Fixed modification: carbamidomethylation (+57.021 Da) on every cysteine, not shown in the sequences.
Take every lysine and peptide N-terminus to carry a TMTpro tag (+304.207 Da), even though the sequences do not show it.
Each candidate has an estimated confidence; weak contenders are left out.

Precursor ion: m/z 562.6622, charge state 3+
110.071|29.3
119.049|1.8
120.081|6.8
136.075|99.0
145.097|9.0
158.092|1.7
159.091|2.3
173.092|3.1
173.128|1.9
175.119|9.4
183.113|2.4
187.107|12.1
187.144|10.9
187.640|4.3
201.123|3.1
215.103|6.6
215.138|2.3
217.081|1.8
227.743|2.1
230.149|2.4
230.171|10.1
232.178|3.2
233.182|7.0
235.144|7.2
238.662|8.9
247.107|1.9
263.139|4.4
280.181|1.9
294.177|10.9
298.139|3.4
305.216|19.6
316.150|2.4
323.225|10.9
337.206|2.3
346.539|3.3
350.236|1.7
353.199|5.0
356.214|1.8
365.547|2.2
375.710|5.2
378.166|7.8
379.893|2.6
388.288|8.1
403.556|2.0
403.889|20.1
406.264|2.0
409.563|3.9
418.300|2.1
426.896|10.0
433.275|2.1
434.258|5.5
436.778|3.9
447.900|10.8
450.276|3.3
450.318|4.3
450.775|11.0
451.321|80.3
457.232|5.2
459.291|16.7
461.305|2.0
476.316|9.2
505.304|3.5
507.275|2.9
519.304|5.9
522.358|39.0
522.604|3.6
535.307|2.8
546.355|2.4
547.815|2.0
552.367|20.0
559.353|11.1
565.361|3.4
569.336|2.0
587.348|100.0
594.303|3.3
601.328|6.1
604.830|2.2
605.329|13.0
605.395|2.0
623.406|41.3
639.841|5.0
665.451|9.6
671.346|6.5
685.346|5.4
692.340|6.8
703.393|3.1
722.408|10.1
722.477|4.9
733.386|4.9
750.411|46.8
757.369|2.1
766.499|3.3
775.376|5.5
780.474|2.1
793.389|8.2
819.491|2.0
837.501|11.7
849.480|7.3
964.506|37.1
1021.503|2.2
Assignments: immonium Y 136.075, int(TA-CO) 145.097, int(TA) 173.092, int(VT-CO) 173.128, int(VT-H2O) 183.113, int(VD-CO) 187.107, int(VT) 201.123, int(VD) 215.103, int(YV-CO) 235.144, int(YV) 263.139, int(DVT-H2O) 298.139, intact tag 305.216, int(DVT) 316.150, int(YVD) 378.166, y1 451.321, b2 459.291, y2 522.358, a3 559.353, b3-H2O 569.336, b3 587.348, y3-H2O 605.395, y3 623.406, y4 722.477, b4-NH3 733.386, b4 750.411, y5-H2O 819.491, y5 837.501, b5 849.480, b6 964.506
Putative peptide: PGQYVDVTAK
Match confidence: confident, 99%
Chemical formula: C64[13C]14H126N14[15N]4O22 | Bond coverage: 8 of 9 | Protein: Large ribosomal subunit protein uL3m (MRPL3, P09001) | Observed mass: 1684.965 Da | Order taken from the database: P1-G2

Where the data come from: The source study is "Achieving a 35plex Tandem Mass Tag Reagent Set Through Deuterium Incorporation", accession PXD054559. Sample origin: Homo sapiens. Experimental condition: material: cells. The enzyme used for digestion was trypsin. Precursors were fragmented using HCD.